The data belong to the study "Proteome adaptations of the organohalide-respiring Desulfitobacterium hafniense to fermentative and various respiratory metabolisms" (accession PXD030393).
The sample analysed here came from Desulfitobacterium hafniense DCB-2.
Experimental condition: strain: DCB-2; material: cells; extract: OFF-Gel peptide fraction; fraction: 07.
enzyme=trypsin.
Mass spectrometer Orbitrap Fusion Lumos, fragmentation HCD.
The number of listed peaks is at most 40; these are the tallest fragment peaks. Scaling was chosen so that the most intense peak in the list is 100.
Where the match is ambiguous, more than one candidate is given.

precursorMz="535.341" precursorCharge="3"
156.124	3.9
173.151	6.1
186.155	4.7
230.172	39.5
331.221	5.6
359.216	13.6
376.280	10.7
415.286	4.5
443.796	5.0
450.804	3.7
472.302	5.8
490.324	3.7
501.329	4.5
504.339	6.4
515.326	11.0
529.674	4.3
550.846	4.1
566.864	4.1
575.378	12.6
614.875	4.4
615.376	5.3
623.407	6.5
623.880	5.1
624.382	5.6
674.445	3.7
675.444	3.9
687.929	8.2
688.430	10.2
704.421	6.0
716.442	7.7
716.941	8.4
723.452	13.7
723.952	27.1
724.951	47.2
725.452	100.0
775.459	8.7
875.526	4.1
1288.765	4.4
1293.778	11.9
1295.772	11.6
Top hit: (+229.16)-ELK(+229.16)AEAQK(+229.16) (secure)
Modified residues: a TMT 6/10/11-plex tag on the N-terminus, a TMT 6/10/11-plex tag on K3 and a TMT 6/10/11-plex tag on K8 | Chemical formula: C63[13C]12H129N14[15N]3O20 | Monoisotopic mass: 1602.9913 Da | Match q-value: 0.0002 | Protein match: Carbon monoxide dehydrogenase (Dhaf_2798, B8FXA3) | Organism: Desulfitobacterium hafniense | Measured neutral mass: 1603.001 Da | Order taken from the database: none
Assigned peaks: tag ion = 230.172, a1 = 331.221, b1 = 359.216, y1 = 376.280, b3 2+ = 415.286, b4 2+ = 450.804, b2 = 472.302, y2 = 504.339, b5 2+ = 515.326, b6 2+ = 550.846, y6 2+ = 566.864, y3 = 575.378, b7 2+ = 614.875, b7 2+ M+1 = 615.376, y7 2+ = 623.407, y4 = 704.421, y5 = 775.459